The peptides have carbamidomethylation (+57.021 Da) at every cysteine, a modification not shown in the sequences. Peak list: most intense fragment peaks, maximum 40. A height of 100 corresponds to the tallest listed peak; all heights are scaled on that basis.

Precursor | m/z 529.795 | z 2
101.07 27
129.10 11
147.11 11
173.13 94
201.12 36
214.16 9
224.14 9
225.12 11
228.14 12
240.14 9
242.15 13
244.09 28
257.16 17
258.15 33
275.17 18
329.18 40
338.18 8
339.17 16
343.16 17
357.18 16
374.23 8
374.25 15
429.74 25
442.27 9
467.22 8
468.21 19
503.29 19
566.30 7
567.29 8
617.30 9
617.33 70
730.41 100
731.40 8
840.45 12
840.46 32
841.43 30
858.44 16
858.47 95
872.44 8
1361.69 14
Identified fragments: 147.11 [y1], 275.17 [y2], 374.25 [y3], 503.29 [y4], 617.33 [y5], 730.41 [y6], 858.47 [y7], 429.74 [y7^2+], 201.12 [b2], 329.18 [b3], 442.27 [b4], 129.10 [y1-H2O], 258.15 [y2-NH3], 840.46 [y7-H2O], 841.43 [y7-NH3], 173.13 [a2], 214.16 [internal-LQ-CO], 228.14 [internal-LN], 242.15 [internal-LQ], 244.09 [internal-NE], 339.17 [internal-LNE-H2O], 357.18 [internal-LNE], 101.07 [immonium Q]
Proposed peptide: SLQLNEVQK
Reliability: 99%
Formula: C45H79N13O16
Calculated mass: 1057.5768 Da
Intensity explained: 80%
Bonds covered: 7 of 8
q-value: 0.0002
Neutral mass: 1057.575 Da
Stretches of unproven order: S1-L2

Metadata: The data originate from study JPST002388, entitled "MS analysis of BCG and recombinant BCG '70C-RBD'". Recorded for this sample: organism: Mycobacterium bovis BCG; medium: Sauton medium; extract: SDS-PAGE gel band, in-gel trypsin digest. Protein cleavage by trypsin. The instrument was TripleTOF 5600.